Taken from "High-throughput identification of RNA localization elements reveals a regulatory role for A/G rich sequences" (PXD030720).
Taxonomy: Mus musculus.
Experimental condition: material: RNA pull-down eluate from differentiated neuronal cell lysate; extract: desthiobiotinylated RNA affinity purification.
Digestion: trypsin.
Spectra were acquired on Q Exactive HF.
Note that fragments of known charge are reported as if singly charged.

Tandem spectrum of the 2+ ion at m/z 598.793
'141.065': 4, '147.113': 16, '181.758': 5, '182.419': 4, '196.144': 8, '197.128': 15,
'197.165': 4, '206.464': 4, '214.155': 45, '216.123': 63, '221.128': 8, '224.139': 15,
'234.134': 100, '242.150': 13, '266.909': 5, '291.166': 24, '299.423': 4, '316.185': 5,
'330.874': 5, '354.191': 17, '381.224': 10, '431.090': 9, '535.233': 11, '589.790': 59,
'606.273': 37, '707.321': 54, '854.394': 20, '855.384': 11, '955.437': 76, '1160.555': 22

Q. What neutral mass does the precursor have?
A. The expression (m/z − 1.00728) × 2 evaluates to 1195.571 Da.

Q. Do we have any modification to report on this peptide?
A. No, none to report.

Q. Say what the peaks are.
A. 147.113 [y1] | 291.166 [y3] | 535.233 [y5] | 606.273 [y6] | 707.321 [y7] | 854.394 [y8] | 955.437 [y9] | 242.150 [b2] | 224.139 [b2-H2O] | 214.155 [a2] | 589.790 [precursor-H2O²⁺]

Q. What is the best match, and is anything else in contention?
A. QLTFTAEDSGK
ID confidence: 99%

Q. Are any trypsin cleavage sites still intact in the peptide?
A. Missed sites: 0.